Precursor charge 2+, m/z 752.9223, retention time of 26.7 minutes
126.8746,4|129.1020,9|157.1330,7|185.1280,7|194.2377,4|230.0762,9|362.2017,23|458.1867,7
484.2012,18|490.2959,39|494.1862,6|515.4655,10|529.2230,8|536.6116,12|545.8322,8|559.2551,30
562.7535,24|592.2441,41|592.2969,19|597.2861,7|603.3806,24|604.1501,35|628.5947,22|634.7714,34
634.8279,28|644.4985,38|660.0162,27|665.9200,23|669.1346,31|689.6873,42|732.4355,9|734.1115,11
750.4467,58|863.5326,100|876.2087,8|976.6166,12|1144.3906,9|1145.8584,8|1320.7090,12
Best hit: LADDNIIFIKNTK, secure, 99%
Modifications: none; Intensity explained: 39%; Bond coverage: 8 of 12; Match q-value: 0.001; Protein: TCP-1 chaperonin subunit alpha (SS50377_12985, V6M1G6); Protein positions: 358-370; Taxon: Spironucleus salmonicida; Observed mass: 1503.830 Da; Order not fixed by the main ion series: L1-A2, N11-K13
What each peak is: 362.20 is y3+, 490.30 is y4+, 603.38 is y5+, 750.45 is y6+, 863.53 is y7+, 976.62 is y8+, 545.83 is y9++, 1320.71 is y11+, 185.13 is b2+, 529.22 is b5+, 129.10 is y1-H2O+, 732.44 is y6-H2O+, 157.13 is a2+, 458.19 is int(DDNI)

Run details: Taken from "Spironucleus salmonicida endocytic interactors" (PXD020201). Origin (species): Spironucleus salmonicida. Experimental condition: extract: native anti-HA co-immunoprecipitation eluate. Peptides were produced with trypsin as the protease. Which instrument? Orbitrap Fusion Lumos.